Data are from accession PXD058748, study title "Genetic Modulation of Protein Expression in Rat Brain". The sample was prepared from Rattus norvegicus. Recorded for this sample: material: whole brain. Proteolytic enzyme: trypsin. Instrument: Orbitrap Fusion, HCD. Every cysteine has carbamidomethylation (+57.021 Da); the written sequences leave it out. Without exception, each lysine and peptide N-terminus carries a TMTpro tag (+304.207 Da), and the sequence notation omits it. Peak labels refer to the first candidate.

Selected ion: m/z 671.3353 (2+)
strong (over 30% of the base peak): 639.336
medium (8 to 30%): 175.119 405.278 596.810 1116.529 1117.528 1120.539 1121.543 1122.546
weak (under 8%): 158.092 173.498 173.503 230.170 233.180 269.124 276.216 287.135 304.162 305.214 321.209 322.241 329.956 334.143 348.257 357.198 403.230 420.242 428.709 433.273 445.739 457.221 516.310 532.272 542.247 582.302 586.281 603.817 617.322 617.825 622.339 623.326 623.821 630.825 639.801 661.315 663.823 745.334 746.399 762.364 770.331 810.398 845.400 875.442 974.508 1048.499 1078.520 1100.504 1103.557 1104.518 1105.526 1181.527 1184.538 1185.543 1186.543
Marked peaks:
| m/z | ion |
|---|---|
| 175.12 | y1+ |
| 304.16 | y2+ |
| 403.23 | y3+ |
| 532.27 | y4+ |
| 661.32 | y5+ |
| 762.36 | y6+ |
| 433.27 | b1+ |
| 810.40 | b4+ |
| 158.09 | y1-NH3+ |
| 287.14 | y2-NH3+ |
| 745.33 | y6-NH3+ |
| 845.40 | y7-CH4SO+ |
| 516.31 | b2-CH4SO+ |
| 746.40 | b4-CH4SO+ |
| 875.44 | b5-CH4SO+ |
| 974.51 | b6-CH4SO+ |
| 1103.56 | b7-CH4SO+ |
| 405.28 | a1+ |
| 639.34 | precursor-CH4SO++ |
| 305.21 | tag ion |
Matches: {"QM[Oxidation]TEEVER": "very strong"}
PTMs: oxidation on M2 | Monoisotopic mass: 1340.6567 Da | Error: -0.5 ppm | Bonds covered: 7 of 7 | Protein: Mitofusin-2 (Mfn2, Q8R500) | Residues: 421-428 | Species: Rattus norvegicus | Order not fixed by the main ion series: none